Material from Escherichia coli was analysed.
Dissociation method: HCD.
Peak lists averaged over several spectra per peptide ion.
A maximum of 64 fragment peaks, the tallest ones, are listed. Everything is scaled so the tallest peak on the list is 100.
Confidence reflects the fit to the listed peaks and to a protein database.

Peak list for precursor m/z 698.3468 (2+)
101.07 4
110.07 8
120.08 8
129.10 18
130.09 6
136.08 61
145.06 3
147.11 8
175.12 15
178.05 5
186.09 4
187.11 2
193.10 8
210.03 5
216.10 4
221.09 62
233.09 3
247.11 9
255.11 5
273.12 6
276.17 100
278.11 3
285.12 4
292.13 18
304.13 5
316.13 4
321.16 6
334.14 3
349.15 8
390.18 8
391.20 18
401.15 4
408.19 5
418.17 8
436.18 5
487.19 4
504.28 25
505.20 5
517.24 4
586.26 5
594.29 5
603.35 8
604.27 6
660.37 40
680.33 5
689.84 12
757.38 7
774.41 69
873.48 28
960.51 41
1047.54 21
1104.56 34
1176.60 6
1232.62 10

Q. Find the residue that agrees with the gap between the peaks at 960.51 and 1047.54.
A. The spacing of 87.03 matches serine (S), whose residue mass is 87.03.

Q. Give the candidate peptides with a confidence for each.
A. YGAGSSVNGVIDTR (confident)

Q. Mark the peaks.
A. 136.08 imm Y, 145.06 int GS, 175.12 y(1), 186.09 int GAG, 187.11 int SV, 193.10 a(2), 216.10 int AGS, 221.09 b(2), 273.12 int GAGS, 276.17 y(2), 292.13 b(3), 321.16 a(4), 349.15 b(4), 391.20 y(3), 408.19 a(5), 418.17 b(5)-H2O, 436.18 b(5), 504.28 y(4), 505.20 b(6)-H2O, 603.35 y(5), 604.27 b(7)-H2O, 660.37 y(6), 689.84 precursor-NH3^2, 757.38 y(7)-NH3, 774.41 y(7), 873.48 y(8), 960.51 y(9), 1047.54 y(10), 1104.56 y(11), 1232.62 y(13)

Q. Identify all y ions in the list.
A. y1, y2, y3, y4, y5, y6, y7, y8, y9, y10, y11 and y13.

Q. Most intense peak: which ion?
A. m/z 276.17 is labelled y(2), which refers to the last 2 residues (TR), charge 1+.

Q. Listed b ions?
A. b2, b3, b4 and b5.